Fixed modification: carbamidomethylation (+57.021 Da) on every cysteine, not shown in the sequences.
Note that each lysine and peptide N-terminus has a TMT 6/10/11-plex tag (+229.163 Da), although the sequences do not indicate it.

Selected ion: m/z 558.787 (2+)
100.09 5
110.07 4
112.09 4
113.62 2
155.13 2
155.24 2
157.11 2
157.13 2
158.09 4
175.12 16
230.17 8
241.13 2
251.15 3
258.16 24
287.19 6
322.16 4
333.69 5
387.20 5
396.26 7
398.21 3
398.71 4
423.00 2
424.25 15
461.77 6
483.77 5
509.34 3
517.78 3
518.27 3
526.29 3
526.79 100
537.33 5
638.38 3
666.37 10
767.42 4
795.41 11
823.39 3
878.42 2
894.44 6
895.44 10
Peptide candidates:
1. GHLEEM(ox)R: high
PTMs: oxidation on M6
Molecular formula: C43[13C]4H78N13[15N]O15S
Theoretical neutral mass: 1115.5596 Da
Share of listed intensity explained: 79%
Bonds covered: 6 of 6
Precursor neutral mass: 1115.559 Da
Order not fixed by the main ion series: none
Labelled peaks: 526.79 p-CH4SO^2, 258.16 y2-CH4SO, 175.12 y1, 424.25 b2, 795.41 b5, 666.37 b4, 230.17 tag ion, 396.26 a2, 287.19 b1, 537.33 b3, 333.69 b4^2, 387.20 y3-CH4SO, 322.16 y2, 112.09 imm(R-NH3), 110.07 imm(H), 767.42 a5, 158.09 y1-NH3, 398.21 b5^2, 509.34 a3, 638.38 a4, 157.11 y1-H2O

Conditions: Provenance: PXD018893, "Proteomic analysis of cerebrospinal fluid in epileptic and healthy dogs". This sample is of Canis lupus familiaris origin. Experimental condition: material: cerebrospinal fluid. Proteolysis was carried out with trypsin. Measurements were performed with Q Exactive Plus as the instrument.